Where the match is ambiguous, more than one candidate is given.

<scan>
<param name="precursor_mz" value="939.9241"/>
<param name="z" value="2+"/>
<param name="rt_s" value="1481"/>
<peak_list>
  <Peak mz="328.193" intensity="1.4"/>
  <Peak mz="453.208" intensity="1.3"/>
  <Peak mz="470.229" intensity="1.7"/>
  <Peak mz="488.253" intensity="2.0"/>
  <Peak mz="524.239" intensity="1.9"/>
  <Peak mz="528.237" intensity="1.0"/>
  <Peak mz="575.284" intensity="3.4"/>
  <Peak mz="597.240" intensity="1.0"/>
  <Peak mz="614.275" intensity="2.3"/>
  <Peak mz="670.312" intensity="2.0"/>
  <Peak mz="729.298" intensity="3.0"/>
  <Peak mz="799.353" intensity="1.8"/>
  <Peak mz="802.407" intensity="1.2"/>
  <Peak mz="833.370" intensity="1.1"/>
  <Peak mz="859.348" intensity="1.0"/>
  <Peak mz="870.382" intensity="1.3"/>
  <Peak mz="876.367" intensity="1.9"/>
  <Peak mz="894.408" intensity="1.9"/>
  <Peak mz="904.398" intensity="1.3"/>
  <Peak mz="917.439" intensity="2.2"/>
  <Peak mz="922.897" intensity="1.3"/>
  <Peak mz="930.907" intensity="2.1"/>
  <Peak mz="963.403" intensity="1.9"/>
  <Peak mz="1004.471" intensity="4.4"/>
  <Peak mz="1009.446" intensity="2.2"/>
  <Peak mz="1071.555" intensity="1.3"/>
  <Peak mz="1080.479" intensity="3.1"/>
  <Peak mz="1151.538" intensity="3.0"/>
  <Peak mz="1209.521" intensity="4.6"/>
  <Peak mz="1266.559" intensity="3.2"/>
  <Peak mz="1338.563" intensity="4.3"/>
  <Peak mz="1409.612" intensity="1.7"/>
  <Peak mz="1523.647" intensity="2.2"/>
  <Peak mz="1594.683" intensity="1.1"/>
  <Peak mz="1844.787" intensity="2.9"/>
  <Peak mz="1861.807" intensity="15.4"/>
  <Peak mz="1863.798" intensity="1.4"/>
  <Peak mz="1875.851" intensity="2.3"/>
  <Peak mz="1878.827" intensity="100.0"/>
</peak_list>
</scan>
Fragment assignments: y(7) (894.408), y(8) (1009.446), y(9) (1080.479), y(10) (1209.521), y(11) (1338.563), y(12) (1409.612), y(13) (1523.647), y(16) 2+ (904.398), b(5) (470.229), b(7) (670.312), b(8) (799.353), b(9) (870.382), b(5)-NH3 (453.208), b(6)-NH3 (524.239), prec-H2O 2+ (930.907), prec (1878.827)
Call: AANVNAEEADNFEDIEK
How sure: high, 99%
Chemical formula: C78H119N21O33
Precursor mass error: +3.0 ppm
Matched intensity: 69%
Bonds covered: 8 of 16
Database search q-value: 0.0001
Protein match: Protein PBDC1 homolog (PDIGIT_LOCUS9176, A0A9W4UJL7)
Protein positions: 7-23
Taxon: Periconia digitata
Observed mass: 1877.834 Da
Residues whose order the peaks leave open: A2-V4, N11-K17

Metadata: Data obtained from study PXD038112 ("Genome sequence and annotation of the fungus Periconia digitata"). Species sampled: Periconia digitata. Sample conditions: strain: Y3 (CNCM I-4278); material: mycelium. Digested with trypsin. Which instrument? timsTOF Pro.